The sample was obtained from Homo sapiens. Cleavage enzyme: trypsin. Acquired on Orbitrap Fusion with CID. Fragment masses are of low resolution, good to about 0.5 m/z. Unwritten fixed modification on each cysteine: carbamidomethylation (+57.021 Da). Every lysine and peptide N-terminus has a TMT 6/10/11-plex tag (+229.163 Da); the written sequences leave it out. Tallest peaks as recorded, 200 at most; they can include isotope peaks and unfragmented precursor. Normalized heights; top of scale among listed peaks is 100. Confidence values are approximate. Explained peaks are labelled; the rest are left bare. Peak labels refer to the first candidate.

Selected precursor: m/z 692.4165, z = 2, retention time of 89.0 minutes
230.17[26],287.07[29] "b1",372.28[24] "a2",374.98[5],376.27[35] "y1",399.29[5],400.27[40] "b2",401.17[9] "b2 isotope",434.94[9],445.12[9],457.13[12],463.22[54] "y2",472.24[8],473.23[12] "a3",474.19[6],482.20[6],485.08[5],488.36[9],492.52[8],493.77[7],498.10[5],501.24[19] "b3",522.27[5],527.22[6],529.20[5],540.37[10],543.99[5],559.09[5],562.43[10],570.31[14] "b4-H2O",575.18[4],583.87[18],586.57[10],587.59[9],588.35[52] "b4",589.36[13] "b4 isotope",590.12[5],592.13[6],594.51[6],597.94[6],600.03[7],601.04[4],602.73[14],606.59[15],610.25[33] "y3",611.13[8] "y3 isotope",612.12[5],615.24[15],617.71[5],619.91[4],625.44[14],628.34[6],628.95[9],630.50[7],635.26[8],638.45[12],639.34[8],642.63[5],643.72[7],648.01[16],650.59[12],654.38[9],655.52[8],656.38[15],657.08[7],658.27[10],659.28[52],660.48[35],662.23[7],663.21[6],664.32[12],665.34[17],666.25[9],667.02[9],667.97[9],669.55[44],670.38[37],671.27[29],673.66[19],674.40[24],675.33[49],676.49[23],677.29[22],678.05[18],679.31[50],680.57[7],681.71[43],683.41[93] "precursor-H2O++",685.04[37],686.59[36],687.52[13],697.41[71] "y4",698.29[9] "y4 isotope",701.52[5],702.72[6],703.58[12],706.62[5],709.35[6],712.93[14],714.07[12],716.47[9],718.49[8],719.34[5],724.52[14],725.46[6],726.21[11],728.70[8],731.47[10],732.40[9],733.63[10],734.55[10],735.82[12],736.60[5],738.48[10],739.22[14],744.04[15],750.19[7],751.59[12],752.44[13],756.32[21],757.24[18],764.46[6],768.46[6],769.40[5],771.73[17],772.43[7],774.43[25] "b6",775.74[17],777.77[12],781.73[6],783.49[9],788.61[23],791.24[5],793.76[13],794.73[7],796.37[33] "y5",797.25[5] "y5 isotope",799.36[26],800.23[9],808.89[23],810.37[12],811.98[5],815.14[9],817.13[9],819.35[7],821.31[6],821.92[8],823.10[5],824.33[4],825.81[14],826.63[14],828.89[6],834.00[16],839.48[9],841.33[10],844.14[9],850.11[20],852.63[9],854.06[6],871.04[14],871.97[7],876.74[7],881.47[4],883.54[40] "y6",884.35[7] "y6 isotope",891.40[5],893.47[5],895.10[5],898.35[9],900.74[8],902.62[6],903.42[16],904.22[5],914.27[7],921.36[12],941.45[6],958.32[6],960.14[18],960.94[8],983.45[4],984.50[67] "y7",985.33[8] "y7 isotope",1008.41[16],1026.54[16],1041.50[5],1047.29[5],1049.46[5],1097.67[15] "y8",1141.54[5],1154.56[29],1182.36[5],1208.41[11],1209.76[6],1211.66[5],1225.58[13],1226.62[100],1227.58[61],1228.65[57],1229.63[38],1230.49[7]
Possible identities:
1. GITSVSFSK, probability 0.99
Mods: only the fixed ones; Elemental formula: C57[13C]8H108N12[15N]2O18; Calculated mass: 1382.8175 Da; Error: +0.7 ppm; Cleavages seen: 8 of 8; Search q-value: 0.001; Source protein: Guanine nucleotide-binding protein G(I)/G(S)/G(T) subunit beta-1 (GNB1, P62873); Location: 272-280; Observed mass: 1382.818 Da